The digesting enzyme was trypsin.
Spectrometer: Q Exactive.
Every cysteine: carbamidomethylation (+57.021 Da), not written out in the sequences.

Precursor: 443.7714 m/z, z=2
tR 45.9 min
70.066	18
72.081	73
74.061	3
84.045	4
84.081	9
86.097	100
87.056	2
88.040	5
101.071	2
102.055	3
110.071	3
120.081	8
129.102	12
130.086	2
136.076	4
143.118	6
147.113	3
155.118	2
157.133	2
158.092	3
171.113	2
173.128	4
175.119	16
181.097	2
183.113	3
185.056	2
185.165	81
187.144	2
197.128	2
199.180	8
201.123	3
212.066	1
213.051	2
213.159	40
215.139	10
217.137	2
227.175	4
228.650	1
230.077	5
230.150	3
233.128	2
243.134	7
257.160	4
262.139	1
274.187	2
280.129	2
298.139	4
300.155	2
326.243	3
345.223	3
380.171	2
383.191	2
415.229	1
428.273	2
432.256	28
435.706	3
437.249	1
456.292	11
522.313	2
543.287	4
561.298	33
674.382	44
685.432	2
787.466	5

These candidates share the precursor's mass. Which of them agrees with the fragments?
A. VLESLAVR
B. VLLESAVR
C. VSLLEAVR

Answer: B, VLLESAVR.

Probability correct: 99%
Peak assignments:
immonium L/I	86.097
a2+	185.165
immonium V	72.081
y6+	674.382
b2+	213.159
y5+	561.298
y4+	432.256
y1+	175.119
internal LE-CO	215.139
internal LL-CO	199.180
internal LE	243.134
internal AV-CO	143.118
y7+	787.466
y5-H2O+	543.287
internal LL	227.175
immonium E-H2O	84.045
y2-NH3+	257.160
immonium E	102.055
y3+	345.223
y1-NH3+	158.092
b3+	326.243
internal AV	171.113
y2+	274.187
y4-NH3+	415.229